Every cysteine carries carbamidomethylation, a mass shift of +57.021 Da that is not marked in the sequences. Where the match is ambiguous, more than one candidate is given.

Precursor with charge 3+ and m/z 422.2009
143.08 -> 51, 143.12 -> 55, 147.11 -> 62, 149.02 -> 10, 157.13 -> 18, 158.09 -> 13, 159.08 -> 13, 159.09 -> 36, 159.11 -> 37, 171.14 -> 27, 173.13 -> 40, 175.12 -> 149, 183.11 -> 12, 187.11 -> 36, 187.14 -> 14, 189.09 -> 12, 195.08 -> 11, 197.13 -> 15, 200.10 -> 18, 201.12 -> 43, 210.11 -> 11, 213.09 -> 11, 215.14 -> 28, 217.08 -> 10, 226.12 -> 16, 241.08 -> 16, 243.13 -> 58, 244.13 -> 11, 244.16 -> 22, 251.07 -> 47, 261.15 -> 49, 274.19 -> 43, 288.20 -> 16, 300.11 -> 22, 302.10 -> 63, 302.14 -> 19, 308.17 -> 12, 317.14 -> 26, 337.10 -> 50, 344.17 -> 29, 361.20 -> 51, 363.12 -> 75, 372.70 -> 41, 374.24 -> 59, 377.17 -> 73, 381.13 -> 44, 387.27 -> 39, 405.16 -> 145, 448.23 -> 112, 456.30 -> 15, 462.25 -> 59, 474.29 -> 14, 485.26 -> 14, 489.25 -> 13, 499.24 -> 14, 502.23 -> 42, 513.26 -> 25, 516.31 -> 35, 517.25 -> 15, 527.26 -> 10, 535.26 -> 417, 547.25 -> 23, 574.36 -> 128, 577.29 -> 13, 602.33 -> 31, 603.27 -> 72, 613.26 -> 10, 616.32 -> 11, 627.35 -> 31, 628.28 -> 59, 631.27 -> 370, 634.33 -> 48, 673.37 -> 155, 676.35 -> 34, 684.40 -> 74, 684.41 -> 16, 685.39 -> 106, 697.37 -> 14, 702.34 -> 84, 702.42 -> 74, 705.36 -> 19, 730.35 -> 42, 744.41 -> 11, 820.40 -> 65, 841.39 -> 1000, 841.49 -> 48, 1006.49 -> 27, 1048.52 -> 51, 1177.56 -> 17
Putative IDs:
  SEREEVSSWR (prob. 0.99)
Chemical formula: C52H81N17O20; Matched intensity: 29%; Backbone bonds with an ion: 8 of 9; Source protein: Eukaryotic translation initiation factor 3 subunit A (EIF3A, Q14152); Location: 1302-1311; Precursor neutral mass: 1263.581 Da; Stretches of unproven order: R3-E4
Peaks accounted for: y1-NH3 (158.09); immonium W (159.09); y1 (175.12); a2 (189.09); b2 (217.08); y2-NH3 (344.17); y2 (361.20); y3 (448.23); b4 (502.23); y4-H2O (517.25); y4 (535.26); b5-H2O (613.26); y5-H2O (616.32); b5 (631.27); y5 (634.33); a6 (702.34); b6 (730.35); y8 (1048.52); y9 (1177.56)

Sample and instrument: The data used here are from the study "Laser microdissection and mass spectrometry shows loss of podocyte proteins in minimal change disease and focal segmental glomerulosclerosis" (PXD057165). The analysed material came from Homo sapiens. Experimental condition: material: kidney glomeruli (laser-microdissected, FFPE biopsy); clinical group: membranous nephropathy. Digestion protease: trypsin. Run on Q Exactive.